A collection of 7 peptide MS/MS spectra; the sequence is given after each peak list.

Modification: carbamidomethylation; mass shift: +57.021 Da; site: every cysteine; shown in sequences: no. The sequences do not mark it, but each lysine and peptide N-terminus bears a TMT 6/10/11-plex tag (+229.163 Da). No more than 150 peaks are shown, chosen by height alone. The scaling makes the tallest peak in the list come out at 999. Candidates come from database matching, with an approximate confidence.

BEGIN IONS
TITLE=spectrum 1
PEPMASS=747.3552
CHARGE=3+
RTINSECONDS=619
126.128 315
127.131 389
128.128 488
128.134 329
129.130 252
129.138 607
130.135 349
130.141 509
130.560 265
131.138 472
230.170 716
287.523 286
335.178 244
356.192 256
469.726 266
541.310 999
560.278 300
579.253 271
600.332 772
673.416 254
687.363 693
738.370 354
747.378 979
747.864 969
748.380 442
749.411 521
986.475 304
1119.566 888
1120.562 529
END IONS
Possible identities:
- GAGGQSM(ox)SEAPTGDHAPAPTR (fairly confident)
Chemical formula: C88[13C]4H147N28[15N]O34S
Precursor mass error: -2.4 ppm
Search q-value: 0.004
Fragment ions:
126.128  reporter ion
127.131  reporter ion
128.128  reporter ion
128.134  reporter ion
129.130  reporter ion
129.138  reporter ion
130.135  reporter ion
130.141  reporter ion
131.138  reporter ion
230.170  cleaved tag
356.192  y3-NH3
541.310  y5
560.278  y11++
579.253  int(PTGDHA)
600.332  b5
687.363  b6
749.411  y7
986.475  b9-CH4SO
1119.566  y11
1120.562  y11 13C

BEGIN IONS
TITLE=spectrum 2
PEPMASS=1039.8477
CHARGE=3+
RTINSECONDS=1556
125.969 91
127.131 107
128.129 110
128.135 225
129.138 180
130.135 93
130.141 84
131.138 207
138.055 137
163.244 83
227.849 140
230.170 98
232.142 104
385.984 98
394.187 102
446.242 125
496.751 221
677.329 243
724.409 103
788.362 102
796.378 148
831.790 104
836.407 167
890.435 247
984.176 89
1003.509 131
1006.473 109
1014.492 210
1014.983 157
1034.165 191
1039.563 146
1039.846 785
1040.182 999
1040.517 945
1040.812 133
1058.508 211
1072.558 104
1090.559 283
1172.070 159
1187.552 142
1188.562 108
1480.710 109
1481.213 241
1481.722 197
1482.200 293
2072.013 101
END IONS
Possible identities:
- SEGSSVNLSPPLEQCVPDRGQQYQGR (fairly confident)
Chemical formula: C127[13C]4H210N39[15N]O46S
Precursor mass error: +2.1 ppm
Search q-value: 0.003
Fragment ions:
127.131  reporter ion
128.129  reporter ion
128.135  reporter ion
129.138  reporter ion
130.135  reporter ion
130.141  reporter ion
131.138  reporter ion
230.170  cleaved tag
232.142  y2
446.242  b2
496.751  y8++
677.329  b5
796.378  y13++
836.407  y7
890.435  b7
1003.509  b8
1014.492  y17++
1034.165  precursor-NH3+++
1039.846  precursor+++
1040.182  precursor+++ 13C
1040.517  precursor+++ 13C2
1072.558  b9-H2O
1090.559  b9
1187.552  y10-NH3
1188.562  y10-NH3 13C

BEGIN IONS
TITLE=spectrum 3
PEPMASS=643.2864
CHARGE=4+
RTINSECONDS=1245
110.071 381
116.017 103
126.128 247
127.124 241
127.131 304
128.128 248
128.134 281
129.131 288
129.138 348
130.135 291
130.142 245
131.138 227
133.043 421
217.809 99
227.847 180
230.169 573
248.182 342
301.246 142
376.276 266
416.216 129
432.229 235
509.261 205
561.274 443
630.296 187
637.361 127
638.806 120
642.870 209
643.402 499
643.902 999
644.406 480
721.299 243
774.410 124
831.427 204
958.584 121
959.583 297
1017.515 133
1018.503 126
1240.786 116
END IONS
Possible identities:
- DSECCGDQLCVWGHCTK (confident)
Chemical formula: C99[13C]8H166N28[15N]2O35S4
Precursor mass error: -2.3 ppm
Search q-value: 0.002
Fragment ions:
110.071  immonium H
126.128  reporter ion
127.124  reporter ion
127.131  reporter ion
128.128  reporter ion
128.134  reporter ion
129.131  reporter ion
129.138  reporter ion
130.135  reporter ion
130.142  reporter ion
131.138  reporter ion
133.043  immonium C(cam)
230.169  cleaved tag
376.276  y1
416.216  y5++
432.229  b2
509.261  y6++
561.274  b3
630.296  y8-NH3++
637.361  y3
638.806  y8++
721.299  b4
774.410  y4
831.427  y5
1017.515  y6

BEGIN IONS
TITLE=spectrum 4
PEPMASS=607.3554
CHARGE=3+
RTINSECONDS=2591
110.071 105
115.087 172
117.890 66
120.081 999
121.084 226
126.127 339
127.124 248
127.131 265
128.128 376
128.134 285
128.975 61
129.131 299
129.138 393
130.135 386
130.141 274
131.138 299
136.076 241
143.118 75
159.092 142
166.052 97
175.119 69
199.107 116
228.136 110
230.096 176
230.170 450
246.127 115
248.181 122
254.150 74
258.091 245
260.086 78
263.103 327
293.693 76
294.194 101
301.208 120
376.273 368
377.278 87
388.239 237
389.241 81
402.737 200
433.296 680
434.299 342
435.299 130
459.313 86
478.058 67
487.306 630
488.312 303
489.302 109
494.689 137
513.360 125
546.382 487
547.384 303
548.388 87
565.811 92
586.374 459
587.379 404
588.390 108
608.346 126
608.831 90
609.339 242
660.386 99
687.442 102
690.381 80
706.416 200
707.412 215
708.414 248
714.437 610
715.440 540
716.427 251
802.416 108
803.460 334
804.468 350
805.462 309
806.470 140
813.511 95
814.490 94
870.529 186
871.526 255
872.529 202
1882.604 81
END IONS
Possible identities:
- ASVVQVGFPCLGK (confident)
Chemical formula: C77[13C]8H140N18[15N]2O21S
Precursor mass error: +0.7 ppm
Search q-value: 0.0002
Fragment ions:
120.081  immonium F
121.084  immonium F 13C
126.127  reporter ion
127.124  reporter ion
127.131  reporter ion
128.128  reporter ion
128.134  reporter ion
129.131  reporter ion
129.138  reporter ion
130.135  reporter ion
130.141  reporter ion
131.138  reporter ion
228.136  int(VQ)
230.096  int(PC-CO)
230.170  cleaved tag
258.091  int(PC)
301.208  b1
376.273  y1
377.278  y1 13C
388.239  b2
389.241  b2 13C
433.296  y2
434.299  y2 13C
435.299  y2 13C2
459.313  a3
487.306  b3
488.312  b3 13C
546.382  y3
547.384  y3 13C
548.388  y3 13C2
586.374  b4
609.339  y9-NH3++
706.416  y4
714.437  b5
715.440  b5 13C
803.460  y5
813.511  b6
870.529  b7

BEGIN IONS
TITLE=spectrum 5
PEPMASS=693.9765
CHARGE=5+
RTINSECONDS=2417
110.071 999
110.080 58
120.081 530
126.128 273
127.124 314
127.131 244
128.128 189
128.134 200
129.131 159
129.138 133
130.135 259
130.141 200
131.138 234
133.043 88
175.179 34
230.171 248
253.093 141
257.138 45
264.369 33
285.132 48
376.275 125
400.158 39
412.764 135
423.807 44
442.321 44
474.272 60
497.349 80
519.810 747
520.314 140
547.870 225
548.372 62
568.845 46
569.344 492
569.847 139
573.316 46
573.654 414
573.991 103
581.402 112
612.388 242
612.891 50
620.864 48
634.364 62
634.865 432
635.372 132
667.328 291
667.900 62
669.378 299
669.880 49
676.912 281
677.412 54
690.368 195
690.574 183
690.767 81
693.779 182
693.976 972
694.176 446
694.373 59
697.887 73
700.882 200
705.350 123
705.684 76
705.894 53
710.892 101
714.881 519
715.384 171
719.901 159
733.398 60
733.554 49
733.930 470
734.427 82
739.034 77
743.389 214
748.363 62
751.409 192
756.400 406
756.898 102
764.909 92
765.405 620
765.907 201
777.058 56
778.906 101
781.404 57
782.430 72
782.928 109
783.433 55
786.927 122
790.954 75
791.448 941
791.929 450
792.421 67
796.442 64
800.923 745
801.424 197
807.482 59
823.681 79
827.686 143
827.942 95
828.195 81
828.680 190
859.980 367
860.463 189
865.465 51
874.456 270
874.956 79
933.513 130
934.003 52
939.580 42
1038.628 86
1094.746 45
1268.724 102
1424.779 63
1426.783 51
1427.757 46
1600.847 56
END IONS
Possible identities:
- LVRPEVDVMCTAFHDNEETFLKK (confident)
Chemical formula: C146[13C]12H252N35[15N]3O44S2
Precursor mass error: +1.6 ppm
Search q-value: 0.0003
Fragment ions:
110.071  immonium H
120.081  immonium F
126.128  reporter ion
127.124  reporter ion
127.131  reporter ion
128.128  reporter ion
128.134  reporter ion
129.131  reporter ion
129.138  reporter ion
130.135  reporter ion
130.141  reporter ion
131.138  reporter ion
133.043  immonium C(cam)
230.171  cleaved tag
253.093  int(HD)
257.138  int(FH-CO)
285.132  int(FH)
376.275  y1
400.158  int(FHD)
412.764  b5++
423.807  y3++
442.321  b2
497.349  y4++
519.810  b7++
520.314  b7++ 13C
547.870  y5++
548.372  y5++ 13C
569.344  b8++
569.847  b8++ 13C
573.654  y10+++
573.991  y10+++ 13C
581.402  b3-NH3
612.388  y6++
612.891  y6++ 13C
634.865  b9++
635.372  b9++ 13C
676.912  y7++
677.412  y7++ 13C
690.368  precursor-H2O^5
690.574  precursor-NH3^5
693.976  precursor^5
694.176  precursor^5 13C
694.373  precursor^5 13C2
705.350  b16+++
705.684  b16+++ 13C
714.881  b10++
715.384  b10++ 13C
733.930  y8++
734.427  y8++ 13C
748.363  b17+++
756.400  b11-H2O++
756.898  b11-H2O++ 13C
765.405  b11++
765.907  b11++ 13C
777.058  y15+++
782.928  y9-NH3++
783.433  y9-NH3++ 13C
791.448  y9++
800.923  b12++
801.424  b12++ 13C
859.980  y10++
874.456  b13++
874.956  b13++ 13C
933.513  y11++
1268.724  b9
1600.847  b12

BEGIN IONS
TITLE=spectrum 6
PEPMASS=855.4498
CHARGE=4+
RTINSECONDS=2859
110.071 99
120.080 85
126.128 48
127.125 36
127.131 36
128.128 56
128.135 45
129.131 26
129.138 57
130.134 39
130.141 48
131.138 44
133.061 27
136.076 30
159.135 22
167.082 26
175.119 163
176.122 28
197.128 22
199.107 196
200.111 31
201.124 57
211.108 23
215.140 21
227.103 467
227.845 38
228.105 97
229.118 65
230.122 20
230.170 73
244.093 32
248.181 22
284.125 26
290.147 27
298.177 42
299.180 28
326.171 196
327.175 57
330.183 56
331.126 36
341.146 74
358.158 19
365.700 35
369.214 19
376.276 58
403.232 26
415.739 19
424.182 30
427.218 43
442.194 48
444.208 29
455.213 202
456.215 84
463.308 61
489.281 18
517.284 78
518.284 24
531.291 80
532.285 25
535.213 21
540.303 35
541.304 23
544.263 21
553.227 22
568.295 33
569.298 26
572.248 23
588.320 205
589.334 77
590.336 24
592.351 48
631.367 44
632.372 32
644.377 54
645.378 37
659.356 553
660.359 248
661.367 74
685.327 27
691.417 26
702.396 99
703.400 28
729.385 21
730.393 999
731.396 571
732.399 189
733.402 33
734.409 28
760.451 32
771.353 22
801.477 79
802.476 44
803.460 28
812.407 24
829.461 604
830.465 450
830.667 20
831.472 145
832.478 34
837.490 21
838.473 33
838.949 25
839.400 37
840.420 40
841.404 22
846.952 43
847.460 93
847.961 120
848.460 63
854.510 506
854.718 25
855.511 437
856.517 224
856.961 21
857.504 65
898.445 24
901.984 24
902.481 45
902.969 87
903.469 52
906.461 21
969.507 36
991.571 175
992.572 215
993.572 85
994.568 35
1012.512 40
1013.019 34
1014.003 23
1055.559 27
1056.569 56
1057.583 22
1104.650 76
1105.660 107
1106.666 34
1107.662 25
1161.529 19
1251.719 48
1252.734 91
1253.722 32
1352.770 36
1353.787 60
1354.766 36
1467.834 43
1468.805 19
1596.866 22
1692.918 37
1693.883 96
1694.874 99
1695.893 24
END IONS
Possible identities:
- GTEAAAVPEVELSDQPENTFLHPIIQIDR (confident)
Chemical formula: C148[13C]4H241N38[15N]O50
Precursor mass error: +2.4 ppm
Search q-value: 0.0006
Fragment ions:
110.071  immonium H
120.080  immonium F
126.128  reporter ion
127.125  reporter ion
127.131  reporter ion
128.128  reporter ion
128.135  reporter ion
129.131  reporter ion
129.138  reporter ion
130.134  reporter ion
130.141  reporter ion
131.138  reporter ion
175.119  y1
176.122  y1 13C
197.128  int(VP)
199.107  int(PE-CO)
200.111  int(PE-CO) 13C
201.124  int(LS)
211.108  int(EV-H2O)
227.103  int(PE)
228.105  int(PE) 13C
229.118  int(EV)
230.122  int(EV) 13C
230.170  cleaved tag
244.093  int(DQ)
290.147  y2
326.171  int(VPE)
327.175  int(VPE) 13C
331.126  int(SDQ)
341.146  int(DQP)
403.232  y3
442.194  int(PENT)
444.208  int(LSDQ)
455.213  int(PEVE)
456.215  int(PEVE) 13C
489.281  a3
517.284  b3
518.284  b3 13C
531.291  y4
568.295  int(PEVEL)
588.320  b4
644.377  y5
645.378  y5 13C
659.356  b5
660.359  b5 13C
661.367  b5 13C2
702.396  a6
703.400  a6 13C
730.393  b6
731.396  b6 13C
732.399  b6 13C2
733.402  b6 13C3
829.461  b7
830.465  b7 13C
831.472  b7 13C2
832.478  b7 13C3
837.490  y7-NH3
846.952  y14++
901.984  y15-H2O++
902.481  y15-NH3++
991.571  y8
992.572  y8 13C
993.572  y8 13C2
994.568  y8 13C3
1055.559  b9
1104.650  y9
1251.719  y10
1352.770  y11
1692.918  y14

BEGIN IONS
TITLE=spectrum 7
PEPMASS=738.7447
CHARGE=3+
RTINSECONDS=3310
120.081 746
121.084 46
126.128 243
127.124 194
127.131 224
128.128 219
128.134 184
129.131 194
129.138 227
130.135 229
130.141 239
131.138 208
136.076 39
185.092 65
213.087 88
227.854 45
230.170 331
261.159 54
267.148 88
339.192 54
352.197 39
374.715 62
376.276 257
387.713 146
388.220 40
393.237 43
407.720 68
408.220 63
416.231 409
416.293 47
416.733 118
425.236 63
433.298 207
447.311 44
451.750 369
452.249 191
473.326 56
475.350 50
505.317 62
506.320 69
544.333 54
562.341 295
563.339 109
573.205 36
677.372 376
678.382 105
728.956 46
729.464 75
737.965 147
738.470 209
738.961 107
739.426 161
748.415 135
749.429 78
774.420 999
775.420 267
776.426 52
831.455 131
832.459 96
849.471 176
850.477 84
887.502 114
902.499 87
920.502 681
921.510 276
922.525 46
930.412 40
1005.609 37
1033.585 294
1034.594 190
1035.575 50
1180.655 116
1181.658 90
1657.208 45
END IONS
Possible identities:
- YLGNATAIFFLPDEGK (confident)
Chemical formula: C99[13C]8H162N20[15N]2O28
Precursor mass error: -0.7 ppm
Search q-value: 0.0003
Fragment ions:
120.081  immonium F
121.084  immonium F 13C
126.128  reporter ion
127.124  reporter ion
127.131  reporter ion
128.128  reporter ion
128.134  reporter ion
129.131  reporter ion
129.138  reporter ion
130.135  reporter ion
130.141  reporter ion
131.138  reporter ion
136.076  immonium Y
185.092  int(PD-CO)
213.087  int(PD)
230.170  cleaved tag
261.159  int(IF)
339.192  y4++
376.276  y1
387.713  y5++
393.237  b1
433.298  y2
506.320  b2
544.333  y3-H2O
562.341  y3
563.339  y3 13C
677.372  b4
748.415  b5
774.420  y5
775.420  y5 13C
776.426  y5 13C2
831.455  b6-H2O
832.459  b6-H2O 13C
849.471  b6
850.477  b6 13C
887.502  y6
902.499  b7-H2O
920.502  b7
921.510  b7 13C
1033.585  b8
1034.594  b8 13C
1180.655  b9
1181.658  b9 13C

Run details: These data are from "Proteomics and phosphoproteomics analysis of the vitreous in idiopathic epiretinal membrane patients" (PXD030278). Derived from Homo sapiens. The protease here was trypsin. Fragmentation was carried out by HCD, with Orbitrap Exploris 480 as the instrument.